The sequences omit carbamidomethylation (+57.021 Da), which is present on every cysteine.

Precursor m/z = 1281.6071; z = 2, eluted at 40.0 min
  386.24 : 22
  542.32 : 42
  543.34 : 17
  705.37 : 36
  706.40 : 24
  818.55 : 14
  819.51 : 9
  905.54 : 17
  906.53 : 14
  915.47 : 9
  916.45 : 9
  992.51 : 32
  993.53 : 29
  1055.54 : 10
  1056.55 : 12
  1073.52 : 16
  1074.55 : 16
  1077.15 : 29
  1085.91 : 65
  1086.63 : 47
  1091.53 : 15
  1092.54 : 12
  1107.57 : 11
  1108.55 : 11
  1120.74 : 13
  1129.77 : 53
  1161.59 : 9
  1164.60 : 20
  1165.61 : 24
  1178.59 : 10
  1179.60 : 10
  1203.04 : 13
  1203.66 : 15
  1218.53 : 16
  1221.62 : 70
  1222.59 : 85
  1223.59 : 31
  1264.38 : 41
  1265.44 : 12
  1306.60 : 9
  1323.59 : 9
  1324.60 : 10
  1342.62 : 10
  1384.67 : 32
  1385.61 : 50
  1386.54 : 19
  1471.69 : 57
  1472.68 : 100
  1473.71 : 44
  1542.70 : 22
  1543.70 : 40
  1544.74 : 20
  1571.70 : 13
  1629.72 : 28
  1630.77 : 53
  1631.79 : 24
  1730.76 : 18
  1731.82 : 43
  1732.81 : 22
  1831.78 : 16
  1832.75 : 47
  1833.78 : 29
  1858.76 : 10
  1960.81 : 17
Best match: SAFSPLQTTSASYGGDSSLYGVNPR
Match confidence: confident
PTMs: none
Chemical formula: C111H168N30O40
Cleavages seen: 17 of 24
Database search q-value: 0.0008
Order not fixed by the main ion series: S1-A2, F3-S4, P5-Q7, G21-V22, N23-R25
Fragment matches:
  386.24 : 22 <y3>
  542.32 : 42 <y5>
  543.34 : 17 <y5 13C>
  705.37 : 36 <y6>
  706.40 : 24 <?>
  818.55 : 14 <y7>
  819.51 : 9 <y7 13C>
  905.54 : 17 <y8>
  906.53 : 14 <?>
  915.47 : 9 <b9-H2O>
  916.45 : 9 <b9-NH3>
  992.51 : 32 <y9>
  993.53 : 29 <?>
  1055.54 : 10 <?>
  1056.55 : 12 <?>
  1073.52 : 16 <b11-H2O>
  1074.55 : 16 <b11-NH3>
  1077.15 : 29 <?>
  1085.91 : 65 <y21²⁺>
  1086.63 : 47 <?>
  1091.53 : 15 <b11>
  1092.54 : 12 <b11 13C>
  1107.57 : 11 <y10>
  1108.55 : 11 <?>
  1120.74 : 13 <?>
  1129.77 : 53 <?>
  1161.59 : 9 <b12-NH3>
  1164.60 : 20 <y11>
  1165.61 : 24 <?>
  1178.59 : 10 <b12>
  1179.60 : 10 <?>
  1203.04 : 13 <y23²⁺>
  1203.66 : 15 <y12-H2O>
  1218.53 : 16 <?>
  1221.62 : 70 <y12>
  1222.59 : 85 <?>
  1223.59 : 31 <?>
  1264.38 : 41 <?>
  1265.44 : 12 <?>
  1306.60 : 9 <?>
  1323.59 : 9 <b13-H2O>
  1324.60 : 10 <b13-NH3>
  1342.62 : 10 <?>
  1384.67 : 32 <y13>
  1385.61 : 50 <?>
  1386.54 : 19 <?>
  1471.69 : 57 <y14>
  1472.68 : 100 <?>
  1473.71 : 44 <?>
  1542.70 : 22 <y15>
  1543.70 : 40 <?>
  1544.74 : 20 <?>
  1571.70 : 13 <?>
  1629.72 : 28 <y16>
  1630.77 : 53 <?>
  1631.79 : 24 <?>
  1730.76 : 18 <y17>
  1731.82 : 43 <?>
  1732.81 : 22 <?>
  1831.78 : 16 <y18>
  1832.75 : 47 <?>
  1833.78 : 29 <?>
  1858.76 : 10 <?>
  1960.81 : 17 <?>

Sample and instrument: Experimental condition: run type: standard; material: synthetic tryptic peptide pool. Instrument = Orbitrap Fusion ETD; fragmentation = CID. Fragment tolerance: 0.5 m/z. The peptides are synthetic standards.